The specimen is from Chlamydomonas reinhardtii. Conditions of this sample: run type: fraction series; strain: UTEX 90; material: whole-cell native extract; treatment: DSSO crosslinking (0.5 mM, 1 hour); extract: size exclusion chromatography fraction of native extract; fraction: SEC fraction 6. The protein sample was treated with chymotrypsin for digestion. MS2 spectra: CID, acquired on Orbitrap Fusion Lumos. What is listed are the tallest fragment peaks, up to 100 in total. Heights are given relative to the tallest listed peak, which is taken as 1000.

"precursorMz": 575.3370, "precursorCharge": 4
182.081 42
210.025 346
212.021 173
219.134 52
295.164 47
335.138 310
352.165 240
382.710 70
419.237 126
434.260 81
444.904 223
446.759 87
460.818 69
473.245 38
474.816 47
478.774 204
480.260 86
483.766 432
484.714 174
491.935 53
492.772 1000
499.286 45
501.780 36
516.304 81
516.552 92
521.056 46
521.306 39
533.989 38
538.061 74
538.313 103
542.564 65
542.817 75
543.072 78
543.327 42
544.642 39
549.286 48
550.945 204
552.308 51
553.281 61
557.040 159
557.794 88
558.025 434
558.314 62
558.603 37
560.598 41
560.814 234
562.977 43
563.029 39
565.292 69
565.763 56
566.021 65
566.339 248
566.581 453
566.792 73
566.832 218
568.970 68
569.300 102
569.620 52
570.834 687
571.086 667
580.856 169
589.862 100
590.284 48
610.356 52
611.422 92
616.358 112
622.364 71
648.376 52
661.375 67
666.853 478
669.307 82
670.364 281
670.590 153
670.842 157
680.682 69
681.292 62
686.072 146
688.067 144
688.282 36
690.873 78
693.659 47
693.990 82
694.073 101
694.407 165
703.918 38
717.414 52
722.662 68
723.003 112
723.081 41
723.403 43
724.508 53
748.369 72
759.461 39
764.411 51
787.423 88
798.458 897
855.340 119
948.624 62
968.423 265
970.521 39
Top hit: EILKKIGALPDVEKSKDSKSL
Est. probability: 99%
Close rivals: none in contention
Modified residues: none
Formula: C102H180N26O33
Precursor mass error: -0.7 ppm
Explained intensity: 28%
Backbone bonds with an ion: 13 of 20
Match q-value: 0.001
Neutral mass: 2297.319 Da
Stretches of unproven order: E1-I2, G7-A8, P10-D11, V12-E13, S15-K16, S18-K19
Peak assignments:
570.83	p-H2O 4+
571.09	p-NH3 4+
666.85	y(12) 2+
560.81	y(10) 2+
444.90	y(12) 3+
580.86	b(11)-H2O 2+
694.41	b(19) 3+ 13C
686.07	y(19) 3+
694.07	b(19) 3+
589.86	b(11) 2+
787.42	y(15) 2+
446.76	y(8) 2+
434.26	y(4)
622.36	b(17) 3+
382.71	y(7) 2+
948.62	b(9)-H2O
219.13	y(2)
648.38	y(18) 3+
764.41	y(7)
549.29	y(5)
474.82	b(9)-H2O 2+
562.98	y(16) 3+
723.40	y(13) 2+
723.08	b(20) 3+
703.92	b(13) 2+